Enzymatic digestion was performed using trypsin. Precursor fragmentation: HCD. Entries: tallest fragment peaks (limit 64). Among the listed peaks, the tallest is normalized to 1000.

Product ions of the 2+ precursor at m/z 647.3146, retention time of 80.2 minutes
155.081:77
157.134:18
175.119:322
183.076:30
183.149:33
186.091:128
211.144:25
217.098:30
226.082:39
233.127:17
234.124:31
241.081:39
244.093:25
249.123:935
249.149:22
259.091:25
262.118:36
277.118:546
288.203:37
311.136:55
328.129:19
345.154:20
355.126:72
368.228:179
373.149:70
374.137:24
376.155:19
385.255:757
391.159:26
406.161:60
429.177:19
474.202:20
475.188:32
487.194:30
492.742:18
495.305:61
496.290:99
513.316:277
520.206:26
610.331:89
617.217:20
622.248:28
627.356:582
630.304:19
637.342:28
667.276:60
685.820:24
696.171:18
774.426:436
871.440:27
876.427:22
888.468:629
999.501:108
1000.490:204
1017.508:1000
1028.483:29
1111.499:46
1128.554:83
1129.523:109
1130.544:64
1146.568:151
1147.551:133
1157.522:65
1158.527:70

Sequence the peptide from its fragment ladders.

The neutral mass calculated from the precursor m/z 647.3146 and charge 2+ is 1292.615 Da.

y ladder, read from the C-terminal end, beginning with water plus a proton (19.018):
y1 175.119: +156.101 = R
y2 288.203: +113.084 = L/I
y3 385.255: +97.052 = P
y4 513.316: +128.061 = Q
y5 627.356: +114.040 = N
y6 774.426: +147.070 = F
y7 888.468: +114.042 = N
y8 1017.508: +129.040 = E
Gap from the last y ion to MH+: 276.11 = a mass that would fit E + F

Reading the b ions from the N-terminus, with a proton (1.007) as the start:
b2 277.118: +276.111 = a mass that would fit E + F
b3 406.161: +129.043 = E
b4 520.206: +114.045 = N
b5 667.276: +147.070 = F

Combined: [276.111]ENFNQPLR. These steps give only the mass of each gap. Mass does not tell L from I, so L stands for either.

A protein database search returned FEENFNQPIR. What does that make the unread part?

276.111: FE, 276.111 by calculation
The peptide's calculated mass is 1292.615 Da.

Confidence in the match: 99%
Annotated peaks:
y1 +R	175.119
y2 +I	288.203
y3 +P	385.255
y4 +Q	513.316
y5 +N	627.356
y6 +F	774.426
y7 +N	888.468
y8 +E	1017.508
b2 +FE	277.118
b3 +E	406.161
b4 +N	520.206
b5 +F	667.276
y3-17	368.228
y4-18	495.305
y4-17	496.290
y5-17	610.331
y7-17	871.440
y8-18	999.501
y8-17	1000.490
y9-18	1128.554
y9-17	1129.523
a2	249.123
PI-28 internal	183.149
PI internal	211.144
EN-18 internal	226.082
NF-28 internal	234.124
EE-18 internal	241.081
EN internal	244.093
EE internal	259.091
NF internal	262.118
ENF-18 internal	373.149
ENF internal	391.159